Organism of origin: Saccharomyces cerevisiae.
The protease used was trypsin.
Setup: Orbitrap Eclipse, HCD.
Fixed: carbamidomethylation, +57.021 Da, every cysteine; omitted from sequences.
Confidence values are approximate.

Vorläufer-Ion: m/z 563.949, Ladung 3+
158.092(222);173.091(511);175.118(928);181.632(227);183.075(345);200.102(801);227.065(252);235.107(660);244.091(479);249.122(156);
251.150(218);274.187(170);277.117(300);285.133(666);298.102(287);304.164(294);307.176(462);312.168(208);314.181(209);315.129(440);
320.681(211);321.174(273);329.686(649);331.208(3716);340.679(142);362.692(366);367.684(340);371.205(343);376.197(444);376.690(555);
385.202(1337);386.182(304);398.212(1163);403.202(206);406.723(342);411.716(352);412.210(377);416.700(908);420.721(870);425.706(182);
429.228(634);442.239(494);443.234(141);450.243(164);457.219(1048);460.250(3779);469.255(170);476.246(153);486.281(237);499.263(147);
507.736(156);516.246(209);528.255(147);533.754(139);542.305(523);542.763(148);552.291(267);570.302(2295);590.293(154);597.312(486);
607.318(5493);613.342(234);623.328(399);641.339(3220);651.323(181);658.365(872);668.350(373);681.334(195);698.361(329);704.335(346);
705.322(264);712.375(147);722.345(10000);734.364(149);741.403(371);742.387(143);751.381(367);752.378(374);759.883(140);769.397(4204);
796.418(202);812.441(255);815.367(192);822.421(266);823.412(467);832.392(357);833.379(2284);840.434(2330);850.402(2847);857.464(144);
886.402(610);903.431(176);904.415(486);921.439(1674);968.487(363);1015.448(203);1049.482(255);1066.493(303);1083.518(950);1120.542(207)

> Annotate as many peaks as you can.
175.118 y1 +R, 274.187 y2 +V, 331.208 y3 +G, 460.250 y4 +E, 607.318 y5 +F, 304.164 y5^2+, 722.345 y6 +D, 850.402 y7 +Q, 425.706 y7^2+, 921.439 y8 +A, 1120.542 y10 +AQ, 173.091 b2 +AT, 457.219 b4 +FH, 570.302 b5 +L, 641.339 b6 +A, 321.174 b6^2+, 769.397 b7 +Q, 385.202 b7^2+, 840.434 b8 +A, 420.721 b8^2+, 968.487 b9 +Q, 1083.518 b10 +D, 158.092 y1-NH3, 314.181 y3-NH3, 442.239 y4-H2O, 590.293 y5-NH3, 704.335 y6-H2O, 705.322 y6-NH3, 832.392 y7-H2O, 833.379 y7-NH3, 416.700 y7-H2O^2+, 903.431 y8-H2O, 904.415 y8-NH3, 516.246 y9-H2O^2+, 552.291 b5-H2O, 623.328 b6-H2O, 312.168 b6-H2O^2+, 751.381 b7-H2O, 376.197 b7-H2O^2+, 376.690 b7-NH3^2+, 822.421 b8-H2O, 823.412 b8-NH3, 411.716 b8-H2O^2+, 412.210 b8-NH3^2+, 1066.493 b10-NH3, 533.754 b10-NH3^2+, 542.305 a5, 613.342 a6, 741.403 a7, 812.441 a8, 200.102 int(AQ), 244.091 int(QD), 249.122 int(TF), 251.150 int(HL), 277.117 int(FE), 285.133 int(FH), 315.129 int(AQD), 386.182 int(TFH), 450.243 int(HLAQ), 469.255 int(FHLA), 499.263 int(TFHL)

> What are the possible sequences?
ATFHLAQAQDFEGVR (99%)